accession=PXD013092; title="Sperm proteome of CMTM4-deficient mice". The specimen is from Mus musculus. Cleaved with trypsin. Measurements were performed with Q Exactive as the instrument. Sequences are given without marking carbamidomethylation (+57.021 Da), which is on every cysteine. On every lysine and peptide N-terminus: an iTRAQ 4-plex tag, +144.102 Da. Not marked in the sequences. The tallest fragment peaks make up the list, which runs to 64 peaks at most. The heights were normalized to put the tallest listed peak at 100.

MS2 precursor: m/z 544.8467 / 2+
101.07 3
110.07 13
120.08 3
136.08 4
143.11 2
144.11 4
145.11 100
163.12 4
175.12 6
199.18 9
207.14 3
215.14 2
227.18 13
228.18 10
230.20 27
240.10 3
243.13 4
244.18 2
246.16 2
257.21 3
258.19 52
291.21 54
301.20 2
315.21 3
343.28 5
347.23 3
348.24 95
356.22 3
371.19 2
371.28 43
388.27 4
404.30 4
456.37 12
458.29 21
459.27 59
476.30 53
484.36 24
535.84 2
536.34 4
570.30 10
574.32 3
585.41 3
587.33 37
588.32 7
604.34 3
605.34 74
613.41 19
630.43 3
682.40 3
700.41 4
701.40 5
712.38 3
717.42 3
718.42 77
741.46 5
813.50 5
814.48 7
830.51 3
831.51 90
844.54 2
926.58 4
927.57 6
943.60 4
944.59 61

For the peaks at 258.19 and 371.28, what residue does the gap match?
The two peaks differ by 113.09; this matches leucine or isoleucine (L/I), residue mass 113.08.

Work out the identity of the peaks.
291.21 y(1) +K | 348.24 y(2) +G | 476.30 y(3) +Q | 605.34 y(4) +E | 718.42 y(5) +L | 831.51 y(6) +L | 258.19 b(1) +I | 371.28 b(2) +L | 484.36 b(3) +L | 613.41 b(4) +E | 741.46 b(5) +Q | 458.29 y(3)-H2O | 459.27 y(3)-NH3 | 587.33 y(4)-H2O | 700.41 y(5)-H2O | 701.40 y(5)-NH3 | 813.50 y(6)-H2O | 814.48 y(6)-NH3 | 230.20 a(1) | 343.28 a(2) | 456.37 a(3) | 585.41 a(4) | 535.84 p-H2O++ | 536.34 p-NH3++ | 199.18 internal LL-CO | 215.14 internal LE-CO | 227.18 internal LL | 243.13 internal LE | 356.22 internal LLE | 371.19 internal LEQ | 101.07 imm(Q) | 145.11 tag ion

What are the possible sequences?
ILLEQGK
Estimated probability: 0.98

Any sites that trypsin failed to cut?
No missed sites.

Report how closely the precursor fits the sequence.
The deviation from the calculated m/z of 544.8495 is -5.2 ppm.

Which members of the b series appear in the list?
b1, b2, b3, b4 and b5.

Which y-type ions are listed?
y1, y2, y3, y4, y5 and y6.